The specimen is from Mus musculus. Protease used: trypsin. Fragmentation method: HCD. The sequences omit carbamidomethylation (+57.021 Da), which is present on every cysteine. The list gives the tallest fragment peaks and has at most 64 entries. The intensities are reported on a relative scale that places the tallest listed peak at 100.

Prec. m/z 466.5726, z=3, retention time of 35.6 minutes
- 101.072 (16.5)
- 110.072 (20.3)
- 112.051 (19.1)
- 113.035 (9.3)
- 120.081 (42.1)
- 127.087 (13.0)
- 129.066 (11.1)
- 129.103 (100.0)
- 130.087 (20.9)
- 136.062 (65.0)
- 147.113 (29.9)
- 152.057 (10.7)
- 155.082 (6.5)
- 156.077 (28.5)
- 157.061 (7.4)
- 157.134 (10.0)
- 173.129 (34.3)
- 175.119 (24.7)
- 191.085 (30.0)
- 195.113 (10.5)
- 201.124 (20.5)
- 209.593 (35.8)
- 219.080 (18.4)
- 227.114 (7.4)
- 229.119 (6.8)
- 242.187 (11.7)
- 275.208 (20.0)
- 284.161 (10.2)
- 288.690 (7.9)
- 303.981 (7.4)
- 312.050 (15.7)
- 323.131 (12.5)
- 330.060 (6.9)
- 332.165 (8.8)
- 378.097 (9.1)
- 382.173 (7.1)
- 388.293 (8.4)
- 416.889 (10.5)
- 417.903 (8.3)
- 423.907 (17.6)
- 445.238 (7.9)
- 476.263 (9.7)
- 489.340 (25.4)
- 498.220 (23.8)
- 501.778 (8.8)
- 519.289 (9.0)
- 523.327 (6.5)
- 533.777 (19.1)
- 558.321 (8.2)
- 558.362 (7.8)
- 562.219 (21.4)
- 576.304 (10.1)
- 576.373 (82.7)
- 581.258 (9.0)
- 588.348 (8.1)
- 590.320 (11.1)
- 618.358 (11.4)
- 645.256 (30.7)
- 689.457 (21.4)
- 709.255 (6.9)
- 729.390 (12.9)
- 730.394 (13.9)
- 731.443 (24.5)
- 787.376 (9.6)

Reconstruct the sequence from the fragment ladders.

Precursor neutral mass is 1396.696 Da (m/z 466.5726, charge state 3+).

From the C-terminus, the y series, with water plus one proton (19.018) as its origin:
y1 147.113: +128.095 = K
y2 275.208: +128.095 = K
y3 388.293: +113.085 = L/I
y4 489.340: +101.047 = T
y5 576.373: +87.033 = S
y6 689.457: +113.084 = L/I
Step from the final y ion to the whole peptide (MH+): 708.25 = unidentified residues

Start at 1.007 (a proton) and follow the b series from the N-terminus:
b2 219.080: +218.073 = a gap, perhaps A + M(+15.99), or M + S
b3 332.165: +113.085 = L/I
b5 562.219: +230.054 = tentatively D + D
b6 709.255: +147.036 = M(+15.99)

Sequence with mass gaps: [218.073]L[230.054]M[Oxidation]LSTLKK. L stands for leucine or isoleucine, which have the same mass.

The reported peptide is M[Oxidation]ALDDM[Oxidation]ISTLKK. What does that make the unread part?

M[Oxidation]A weighs 218.073, for the gap of 218.073.
DD weighs 230.054, for the gap of 230.054.
Peptide mass: 1396.694 Da (calculated).

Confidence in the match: 99%
Assigned peaks: 129.103 y1-H2O, 576.373 y5, 645.256 b6-CH4SO, 191.085 a2, 147.113 y1, 489.340 y4, 498.220 b5-CH4SO, 562.219 b5, 689.457 y6, 130.087 y1-NH3, 275.208 y2, 533.777 y9^2+, 219.080 b2, 590.320 y10^2+, 476.263 y8^2+, 378.097 int(DDM[Oxidation]), 501.778 y9-CH4SO^2+, 332.165 b3, 388.293 y3, 558.321 y10-CH4SO^2+, 288.690 y5^2+, 445.238 precursor-CH4SO^3+, 558.362 y5-H2O, 709.255 b6, 155.082 b2-CH4SO